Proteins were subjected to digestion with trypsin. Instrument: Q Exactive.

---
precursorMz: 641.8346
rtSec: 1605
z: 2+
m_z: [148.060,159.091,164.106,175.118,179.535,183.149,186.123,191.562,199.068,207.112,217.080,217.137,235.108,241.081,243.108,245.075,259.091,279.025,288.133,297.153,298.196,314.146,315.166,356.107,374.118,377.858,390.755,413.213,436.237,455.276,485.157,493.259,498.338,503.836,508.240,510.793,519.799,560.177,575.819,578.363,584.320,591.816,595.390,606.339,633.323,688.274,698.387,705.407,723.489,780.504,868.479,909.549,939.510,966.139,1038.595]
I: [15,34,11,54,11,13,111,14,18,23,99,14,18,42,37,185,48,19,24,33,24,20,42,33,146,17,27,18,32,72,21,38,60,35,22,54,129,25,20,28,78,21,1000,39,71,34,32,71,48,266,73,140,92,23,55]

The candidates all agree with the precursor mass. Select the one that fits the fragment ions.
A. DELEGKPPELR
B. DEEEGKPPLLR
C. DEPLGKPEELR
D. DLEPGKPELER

DEEEGKPPLLR, candidate B. The counts of b and y ions that match are 5 for A, 16 for B, 5 for C and 2 for D.

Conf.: secure
Assignments:
y1: 175.118
y4: 498.338
y5: 595.390
y5(2+): 298.196
y6: 723.489
y7: 780.504
y7(2+): 390.755
y8: 909.549
y8(2+): 455.276
y9: 1038.595
y9(2+): 519.799
y10(2+): 584.320
b2: 245.075
b3: 374.118
b5: 560.177
b6: 688.274
y5-17: 578.363
y9-18(2+): 510.793
b3-18: 356.107
a2: 217.080
parent-17(2+): 633.323
internal GK: 186.123
internal EE-18: 241.081
internal EE: 259.091
internal EGK-18: 297.153
internal EGK: 315.166
Probably co-isolated: VNQAYVIGTSTK (2+, m/z 640.85): b4 413.213, y4 436.237, y5 493.259, y6 606.339, y7 705.407, y8 868.479, y9 939.510